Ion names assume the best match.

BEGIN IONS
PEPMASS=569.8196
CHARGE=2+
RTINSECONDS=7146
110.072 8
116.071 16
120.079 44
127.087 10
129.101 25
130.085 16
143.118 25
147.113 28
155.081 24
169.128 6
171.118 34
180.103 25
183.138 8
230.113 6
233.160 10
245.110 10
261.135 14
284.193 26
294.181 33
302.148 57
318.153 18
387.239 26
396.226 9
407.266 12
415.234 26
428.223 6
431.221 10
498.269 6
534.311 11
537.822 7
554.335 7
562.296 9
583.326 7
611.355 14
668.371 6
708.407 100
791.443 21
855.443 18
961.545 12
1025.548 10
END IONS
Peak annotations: 147.11 (y1); 294.18 (y2); 407.27 (y3); 554.34 (y4); 611.36 (y5); 708.41 (y6); 855.44 (y7); 428.22 (y7++); 1025.55 (y9); 284.19 (b3); 129.10 (y1-H2O); 130.09 (y1-NH3); 791.44 (y7-CH4SO); 396.23 (y7-CH4SO++); 961.55 (y9-CH4SO); 668.37 (b7-CH4SO); 143.12 (a2); 537.82 (precursor-CH4SO++); 127.09 (internal PG-CO); 155.08 (internal PG); 302.15 (internal PGF); 415.23 (internal PGFI); 120.08 (imm. F)
Peptide matches:
#1 LGIM[Oxidation]PGFIFK (confidence 0.99)
Molecular formula: C56H87N11O12S | Theoretical neutral mass: 1137.6256 Da | Precursor mass error: -0.9 ppm | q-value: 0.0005 | Measured neutral mass: 1137.625 Da

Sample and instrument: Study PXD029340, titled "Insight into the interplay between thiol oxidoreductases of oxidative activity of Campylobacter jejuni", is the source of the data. In terms of species, the sample is from Campylobacter jejuni subsp. jejuni 81116. Periplasmic extracts (TSE osmotic shock), TCA precipitation, TCEP reduction, MMTS blocking, trypsin digestion, Oasis SPE; nanoAcquity UPLC BEH C18 (160 min ACN gradient) coupled to Q Exactive; pooled samples also measured in three m/z ranges. Sample conditions: strain: 81116; genome: CP000814; material: cells; extract: periplasmic proteins (osmotic shock, TCA precipitation); medium: BHI with 5% fetal bovine serum; time: 16-18 h; setting: microaerobic, 37 °C. Proteins were subjected to digestion with trypsin. Tandem mass spectra were obtained on Q Exactive.